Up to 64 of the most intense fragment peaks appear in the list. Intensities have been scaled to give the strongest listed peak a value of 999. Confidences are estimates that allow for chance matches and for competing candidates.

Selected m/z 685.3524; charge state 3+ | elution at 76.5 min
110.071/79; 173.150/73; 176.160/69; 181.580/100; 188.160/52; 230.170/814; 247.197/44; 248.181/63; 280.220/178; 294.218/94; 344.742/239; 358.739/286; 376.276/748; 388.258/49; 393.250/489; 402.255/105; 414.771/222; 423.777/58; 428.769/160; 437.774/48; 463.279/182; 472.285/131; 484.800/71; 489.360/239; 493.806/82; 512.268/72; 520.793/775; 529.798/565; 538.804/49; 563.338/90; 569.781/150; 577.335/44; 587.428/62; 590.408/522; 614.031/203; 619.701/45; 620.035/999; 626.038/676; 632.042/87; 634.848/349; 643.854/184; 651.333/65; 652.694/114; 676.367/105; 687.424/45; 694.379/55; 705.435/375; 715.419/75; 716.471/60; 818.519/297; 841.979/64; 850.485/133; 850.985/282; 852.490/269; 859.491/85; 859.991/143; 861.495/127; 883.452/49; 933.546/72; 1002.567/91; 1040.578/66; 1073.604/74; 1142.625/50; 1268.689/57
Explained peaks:
376.276  y1 +K(+229.16)
489.360  y2 +I
590.408  y3 +T
705.435  y4 +D
818.519  y5 +I
933.546  y6 +D
587.428  b1 +(+229.16)-K(+229.16)
294.218  b1++
716.471  b2 +E
358.739  b2++
687.424  y4-H2O
1002.567  y7-H3PO4
1073.604  y8-H3PO4
393.250  b3-H3PO4++
428.769  b4-H3PO4++
512.268  b5-H3PO4++
569.781  b6-H3PO4++
652.694  parent-H3PO4+++
230.170  whole tag
Proposed peptide: (+229.16)-K(+229.16)ES(+79.97)AS(+79.97)DIDTIK(+229.16), probability 0.99
Mods: a TMT 6/10/11-plex tag on the N-terminus, a TMT 6/10/11-plex tag on K1, phosphorylation on S3, phosphorylation on S5 and a TMT 6/10/11-plex tag on K11 | Chemical formula: C74[13C]12H149N16[15N]3O33P2 | Monoisotopic mass: 2053.0354 Da | Precursor mass error: -0.0 ppm | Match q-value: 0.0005 | Protein match: Uncharacterized protein (PF3D7_0706500, C0H4L6) | Protein positions: 648-658 | Organism: Plasmodium falciparum | Precursor neutral mass: 2053.035 Da

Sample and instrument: Organism of origin: Plasmodium falciparum 3D7. Sample conditions: strain: 3D7 DiCre PP7-HA:loxP; material: schizonts (saponin-lysed parasite pellet); medium: RPMI 1640 with Albumax II in human erythrocytes; extract: SMOAC phosphopeptide enrichment, basic reversed-phase fractionation; tmt channels: vehicle (DMSO) vs rapamycin-induced PP7 disruption, 5 each; fraction: fraction 4. Digestion protease: trypsin. MS2 spectra: HCD, acquired on Orbitrap Eclipse.